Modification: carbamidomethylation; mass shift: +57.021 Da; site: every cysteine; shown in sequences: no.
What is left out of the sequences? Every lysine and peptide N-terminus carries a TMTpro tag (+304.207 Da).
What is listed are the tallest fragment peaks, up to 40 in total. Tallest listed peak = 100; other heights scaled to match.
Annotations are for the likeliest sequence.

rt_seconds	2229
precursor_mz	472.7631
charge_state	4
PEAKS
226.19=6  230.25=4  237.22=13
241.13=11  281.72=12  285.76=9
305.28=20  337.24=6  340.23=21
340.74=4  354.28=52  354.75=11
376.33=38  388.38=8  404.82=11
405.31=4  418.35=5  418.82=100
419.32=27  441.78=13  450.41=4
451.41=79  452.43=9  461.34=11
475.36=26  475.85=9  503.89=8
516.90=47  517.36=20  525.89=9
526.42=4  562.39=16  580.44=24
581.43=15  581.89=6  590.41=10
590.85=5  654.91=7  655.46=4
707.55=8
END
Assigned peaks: {"451.41": "y1", "226.19": "y1(2+)", "580.44": "y2", "376.33": "b1", "707.55": "b4", "354.28": "b4(2+)", "418.82": "b5(2+)", "475.36": "b6(2+)", "525.89": "b7(2+)", "590.41": "b8(2+)", "654.91": "b9(2+)", "562.39": "y2-H2O", "516.90": "b7-H2O(2+)", "452.43": "y1+i"}
Match: APPHELTEEEK 0.99
Calculated monoisotopic mass: 1887.0235 Da
Error: -0.1 ppm
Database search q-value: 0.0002
Protein match: Cytoplasmic dynein 1 intermediate chain 2 (DYNC1I2, Q13409)
Taxon: Homo sapiens
Measured neutral mass: 1887.023 Da

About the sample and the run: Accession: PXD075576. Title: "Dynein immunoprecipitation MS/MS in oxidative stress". In terms of species, the sample is from Homo sapiens. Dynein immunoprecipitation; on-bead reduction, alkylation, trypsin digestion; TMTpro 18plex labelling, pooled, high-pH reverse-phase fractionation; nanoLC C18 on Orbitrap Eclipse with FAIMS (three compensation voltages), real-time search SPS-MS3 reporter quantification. Peptides were generated by digestion with trypsin. Setup: Orbitrap Eclipse, HCD. The fragment scans are low resolution (about ±0.5 m/z).